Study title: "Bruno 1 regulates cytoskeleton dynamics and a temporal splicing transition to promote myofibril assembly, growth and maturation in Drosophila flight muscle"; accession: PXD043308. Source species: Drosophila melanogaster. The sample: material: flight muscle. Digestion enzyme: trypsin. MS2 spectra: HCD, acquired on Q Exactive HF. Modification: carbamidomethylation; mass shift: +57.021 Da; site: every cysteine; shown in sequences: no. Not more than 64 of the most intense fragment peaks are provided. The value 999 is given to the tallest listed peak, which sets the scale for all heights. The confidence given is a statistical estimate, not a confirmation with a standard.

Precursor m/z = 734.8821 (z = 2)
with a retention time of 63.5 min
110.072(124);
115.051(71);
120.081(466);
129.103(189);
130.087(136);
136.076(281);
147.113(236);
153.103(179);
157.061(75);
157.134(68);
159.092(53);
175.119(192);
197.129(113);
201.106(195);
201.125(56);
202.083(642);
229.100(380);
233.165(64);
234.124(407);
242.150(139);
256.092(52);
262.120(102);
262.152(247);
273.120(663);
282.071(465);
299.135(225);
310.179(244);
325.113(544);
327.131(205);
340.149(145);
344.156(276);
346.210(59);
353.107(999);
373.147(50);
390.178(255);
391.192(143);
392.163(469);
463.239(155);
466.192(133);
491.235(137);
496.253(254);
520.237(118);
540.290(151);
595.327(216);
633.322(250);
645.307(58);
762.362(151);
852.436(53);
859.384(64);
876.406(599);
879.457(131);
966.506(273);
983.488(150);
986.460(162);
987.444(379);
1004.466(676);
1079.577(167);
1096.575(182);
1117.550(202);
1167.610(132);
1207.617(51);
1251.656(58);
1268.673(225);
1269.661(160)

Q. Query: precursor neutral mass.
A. (m/z − 1.00728) × 2 = 1467.750 Da.

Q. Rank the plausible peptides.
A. NFQLSNAVVWYK [99%]

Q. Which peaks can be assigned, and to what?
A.
mz,ion
147.11,y1+ +K
310.18,y2+ +Y
496.25,y3+ +W
595.33,y4+ +V
879.46,y7+ +NAV
966.51,y8+ +S
1079.58,y9+ +L
540.29,y9++
262.12,b2+ +NF
390.18,b3+ +Q
129.10,y1-H2O+
130.09,y1-NH3+
373.15,b3-NH3+
234.12,a2+
273.12,int SNA
120.08,imm F
136.08,imm Y
159.09,imm W

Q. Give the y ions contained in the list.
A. y1, y2, y3, y4, y7, y8 and y9.

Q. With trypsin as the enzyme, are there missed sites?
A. None.